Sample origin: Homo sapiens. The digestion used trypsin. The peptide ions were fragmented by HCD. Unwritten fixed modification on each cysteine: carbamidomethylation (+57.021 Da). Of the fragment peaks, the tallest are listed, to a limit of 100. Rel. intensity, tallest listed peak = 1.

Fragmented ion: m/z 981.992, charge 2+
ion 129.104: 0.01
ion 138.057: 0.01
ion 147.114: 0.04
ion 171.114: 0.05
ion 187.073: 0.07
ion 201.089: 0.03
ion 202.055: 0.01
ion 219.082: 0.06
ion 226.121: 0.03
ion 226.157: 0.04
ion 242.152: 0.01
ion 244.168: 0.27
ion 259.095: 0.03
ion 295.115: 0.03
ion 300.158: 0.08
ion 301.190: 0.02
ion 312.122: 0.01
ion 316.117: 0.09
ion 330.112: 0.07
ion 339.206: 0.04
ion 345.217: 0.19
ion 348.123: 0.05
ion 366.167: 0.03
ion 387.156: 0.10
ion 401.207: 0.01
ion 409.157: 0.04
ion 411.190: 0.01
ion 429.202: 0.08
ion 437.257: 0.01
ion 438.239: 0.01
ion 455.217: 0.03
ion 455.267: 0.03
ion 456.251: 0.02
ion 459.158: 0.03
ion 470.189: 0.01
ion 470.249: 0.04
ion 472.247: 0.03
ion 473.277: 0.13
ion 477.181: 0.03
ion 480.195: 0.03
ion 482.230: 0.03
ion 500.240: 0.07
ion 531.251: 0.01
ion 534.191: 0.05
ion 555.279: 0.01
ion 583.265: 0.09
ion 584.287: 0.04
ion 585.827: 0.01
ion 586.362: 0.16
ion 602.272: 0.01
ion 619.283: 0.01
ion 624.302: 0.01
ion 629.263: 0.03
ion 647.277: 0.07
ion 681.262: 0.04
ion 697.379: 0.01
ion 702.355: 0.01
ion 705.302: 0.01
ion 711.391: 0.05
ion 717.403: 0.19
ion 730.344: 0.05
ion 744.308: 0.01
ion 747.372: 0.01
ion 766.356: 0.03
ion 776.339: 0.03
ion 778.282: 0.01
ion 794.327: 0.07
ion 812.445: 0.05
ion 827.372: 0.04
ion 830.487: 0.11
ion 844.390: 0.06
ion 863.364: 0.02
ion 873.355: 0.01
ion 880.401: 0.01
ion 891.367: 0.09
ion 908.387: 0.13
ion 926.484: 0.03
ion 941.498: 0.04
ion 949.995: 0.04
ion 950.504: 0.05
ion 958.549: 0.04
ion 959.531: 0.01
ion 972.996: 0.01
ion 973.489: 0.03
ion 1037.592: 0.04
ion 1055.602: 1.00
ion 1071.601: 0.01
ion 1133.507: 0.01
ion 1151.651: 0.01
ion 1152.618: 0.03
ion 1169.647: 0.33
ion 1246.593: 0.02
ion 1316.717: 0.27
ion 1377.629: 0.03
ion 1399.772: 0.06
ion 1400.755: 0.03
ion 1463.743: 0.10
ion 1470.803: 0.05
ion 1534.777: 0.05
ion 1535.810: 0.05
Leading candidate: IGEEAM[Oxidation]FNPQLMIQTPK 99%
Modified residues: oxidation on M6
Formula: C86H139N21O27S2
Calculated mass: 1961.9591 Da
Intensity explained: 81%
Bonds covered: 15 of 16
From protein: Protein patched homolog 1 (PTCH1, Q13635)
Residues: 147-163
Species: Homo sapiens
Order taken from the database: I1-G2
Assignments:
129.104  y1-H2O
147.114  y1
171.114  b2
187.073  int. GE
201.089  int. EA
219.082  int. AM[Oxidation]
226.121  int. PQ
226.157  y2-H2O
242.152  int. QL
244.168  y2
259.095  int. EE
295.115  int. M[Oxidation]F
300.158  b3
316.117  int. GEE
339.206  int. PQL
345.217  y3
348.123  int. EAM[Oxidation]
387.156  int. GEEA
401.207  a4
409.157  int. M[Oxidation]FN
411.190  b4-H2O
429.202  b4
455.267  y4-H2O
456.251  y4-NH3
470.249  int. PQLM
472.247  a5
473.277  y4
480.195  int. AM[Oxidation]FN
482.230  b5-H2O
500.240  b5
586.362  y5
619.283  a6
629.263  b6-H2O
647.277  b6
711.391  int. PQLMIQ
717.403  y6
730.344  b7-CH4SO
776.339  b7-H2O
830.487  y7
844.390  b8-CH4SO
880.401  a8
891.367  b8-NH3
908.387  b8
949.995  precursor-CH4SO++
950.504  precursor-CH4SO++ iso1
958.549  y8
972.996  precursor-H2O++
973.489  precursor-NH3++
1037.592  y9-H2O
1055.602  y9
1133.507  b10
1152.618  y10-NH3
1169.647  y10
1246.593  b11
1316.717  y11
1377.629  b12
1463.743  y12
1534.777  y13